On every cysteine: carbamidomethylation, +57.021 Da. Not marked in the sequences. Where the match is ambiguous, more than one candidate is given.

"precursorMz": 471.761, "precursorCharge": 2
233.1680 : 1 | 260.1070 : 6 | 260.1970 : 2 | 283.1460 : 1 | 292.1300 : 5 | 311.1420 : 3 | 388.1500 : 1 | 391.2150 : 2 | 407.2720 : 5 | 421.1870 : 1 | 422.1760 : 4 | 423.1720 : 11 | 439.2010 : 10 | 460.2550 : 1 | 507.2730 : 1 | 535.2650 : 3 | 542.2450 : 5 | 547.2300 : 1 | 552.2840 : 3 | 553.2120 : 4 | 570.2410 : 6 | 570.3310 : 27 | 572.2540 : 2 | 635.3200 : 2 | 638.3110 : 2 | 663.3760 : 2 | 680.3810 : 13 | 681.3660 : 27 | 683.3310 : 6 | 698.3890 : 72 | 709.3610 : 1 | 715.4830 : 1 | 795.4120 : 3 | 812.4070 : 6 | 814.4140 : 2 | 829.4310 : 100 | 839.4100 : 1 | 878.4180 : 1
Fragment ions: int MQ (260.1070), y2 (260.1970), int YF-CO (283.1460), int QY (292.1300), int YF (311.1420), y3 (407.2720), int MQY (423.1720), int QYF (439.2010), int QYFI (552.2840), int MQYF (570.2410), y4 (570.3310), y5-NH3 (681.3660), b5 (683.3310), y5 (698.3890), y6-NH3 (812.4070), y6 (829.4310)
Ranking:
1. IMQYFIK (99%)
Calculated mass: 941.5045 Da | Explained intensity: 84% | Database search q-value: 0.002 | Precursor neutral mass: 941.507 Da | Stretches of unproven order: I6-K7

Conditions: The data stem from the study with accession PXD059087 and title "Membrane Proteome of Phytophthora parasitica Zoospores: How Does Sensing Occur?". The sample comes from Phytophthora nicotianae. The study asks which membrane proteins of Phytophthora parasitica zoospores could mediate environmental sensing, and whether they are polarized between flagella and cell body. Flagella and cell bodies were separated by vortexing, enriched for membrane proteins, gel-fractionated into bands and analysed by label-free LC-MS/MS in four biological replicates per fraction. Recorded for this sample: material: zoospore flagella membrane fraction; time: zoospore stage; medium: V8 liquid medium, then 2% water agar for 7 days, zoospores released in water; extract: membrane-enriched (Mem-PER), SDS-PAGE gel band in-gel tryptic digest. The proteins underwent trypsin digestion. Which instrument? timsTOF Pro.